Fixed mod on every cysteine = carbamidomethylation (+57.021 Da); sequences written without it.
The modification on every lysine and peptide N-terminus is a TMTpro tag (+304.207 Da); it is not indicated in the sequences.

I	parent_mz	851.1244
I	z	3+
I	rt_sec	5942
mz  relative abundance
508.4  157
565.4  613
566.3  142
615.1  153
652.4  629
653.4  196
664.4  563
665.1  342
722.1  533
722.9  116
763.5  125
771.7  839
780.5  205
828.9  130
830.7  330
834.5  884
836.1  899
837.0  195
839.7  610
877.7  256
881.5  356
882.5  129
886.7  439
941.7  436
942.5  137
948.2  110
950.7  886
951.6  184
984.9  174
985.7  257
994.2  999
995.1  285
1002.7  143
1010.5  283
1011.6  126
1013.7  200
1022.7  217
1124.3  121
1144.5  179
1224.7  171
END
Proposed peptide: none found

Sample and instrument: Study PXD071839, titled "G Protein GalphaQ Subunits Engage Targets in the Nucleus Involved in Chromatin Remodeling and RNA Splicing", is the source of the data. The sample comes from Homo sapiens. Proximity labeling screen to identify signaling partners of the G protein alpha subunit Galphaq in HEK293A cells using TurboID fused to wild-type or constitutively active (Q209L) Galphaq, with a plasma membrane-targeted TurboID-CaaX as a non-specific control, each in triplicate. Biotinylated proteins were captured by streptavidin and quantified by TMT10plex multiplexed LC-MS/MS. Biotin labeling (500 µM, 1 h), streptavidin pulldown, on-bead trypsin digestion, TMT10plex labeling, high-pH reversed-phase fractionation into 8 fractions; nano-LC C18 on Orbitrap Fusion with multinotch SPS-MS3; Proteome Discoverer 2.4. Experimental condition: strain: HEK293A; material: cells; extract: streptavidin pulldown of biotinylated proteins; multiplexed conditions: Galphaq(Q209L)-TurboID, Galphaq(wild type)-TurboID, TurboID-CaaX control. Enzyme used for proteolysis: trypsin. MS2 spectra: CID, acquired on Orbitrap Fusion. Fragments were measured at unit resolution, so match them within 0.5 m/z.